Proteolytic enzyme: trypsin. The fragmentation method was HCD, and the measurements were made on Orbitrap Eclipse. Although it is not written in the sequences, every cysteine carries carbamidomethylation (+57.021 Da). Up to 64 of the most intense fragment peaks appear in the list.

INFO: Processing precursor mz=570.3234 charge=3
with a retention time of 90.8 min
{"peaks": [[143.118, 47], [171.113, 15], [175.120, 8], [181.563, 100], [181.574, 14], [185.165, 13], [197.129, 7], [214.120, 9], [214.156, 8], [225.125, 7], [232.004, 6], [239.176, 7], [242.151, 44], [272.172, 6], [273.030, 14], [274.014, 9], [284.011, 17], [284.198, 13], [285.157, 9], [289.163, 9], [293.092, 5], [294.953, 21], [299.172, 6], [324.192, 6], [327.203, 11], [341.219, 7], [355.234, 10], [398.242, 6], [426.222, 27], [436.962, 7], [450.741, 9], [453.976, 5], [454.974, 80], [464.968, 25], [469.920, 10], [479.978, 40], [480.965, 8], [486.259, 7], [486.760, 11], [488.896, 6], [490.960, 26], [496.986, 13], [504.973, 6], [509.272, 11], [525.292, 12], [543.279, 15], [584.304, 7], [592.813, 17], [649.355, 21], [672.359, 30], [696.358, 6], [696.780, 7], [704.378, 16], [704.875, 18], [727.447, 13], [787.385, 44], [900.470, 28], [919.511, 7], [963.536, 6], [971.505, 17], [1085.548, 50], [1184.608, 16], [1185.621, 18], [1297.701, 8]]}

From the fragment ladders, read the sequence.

Neutral precursor mass: 1707.948 Da, from m/z 570.3234 at charge 3+.

For the y series, read from the C-terminus and start from water plus a proton (19.018):
y1 175.120: +156.102 = R
y2 289.163: +114.043 = N
y3 426.222: +137.059 = H
y4 525.292: +99.070 = V
y5 672.359: +147.067 = F
y6 787.385: +115.026 = D
y7 900.470: +113.085 = L/I
y8 971.505: +71.035 = A
y9 1085.548: +114.043 = N
y10 1184.608: +99.060 = V
y11 1297.701: +113.093 = L/I
From the last y ion to the intact peptide (MH+): 411.25 = an unread stretch

b series, reading in from the N-terminus, initial value a proton (1.007):
b2 171.113: +170.106 = a mass that would fit A + V, or G + L/I
b3 284.198: +113.085 = L/I

The complement of y 1297.701 lies 128.06 from b 284.198: Q

Together the steps give [gap 170.106]LQLVNALDFVHNR, with each open stretch written as its mass. Read L as L or I.

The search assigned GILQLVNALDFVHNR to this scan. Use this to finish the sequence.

- GI: calculated 170.106, observed 170.106
Total: 1707.942 Da calculated, 1707.948 Da from the precursor.

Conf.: 99%
Labelled peaks: 175.120 = y1; 289.163 = y2; 426.222 = y3; 525.292 = y4; 672.359 = y5; 787.385 = y6; 900.470 = y7; 450.741 = y7++; 971.505 = y8; 486.259 = y8++; 1085.548 = y9; 543.279 = y9++; 1184.608 = y10; 592.813 = y10++; 1297.701 = y11; 649.355 = y11++; 171.113 = b2; 284.198 = b3; 584.304 = y10-NH3++; 704.378 = y12-H2O++; 704.875 = y12-NH3++; 143.118 = a2; 214.120 = internal VN; 214.156 = internal LQ-CO; 242.151 = internal LQ; 285.157 = internal VNA; 299.172 = internal NAL; 327.203 = internal LVN; 341.219 = internal QLV; 355.234 = internal ILQ; 398.242 = internal LVNA; 1185.621 = y10 isotope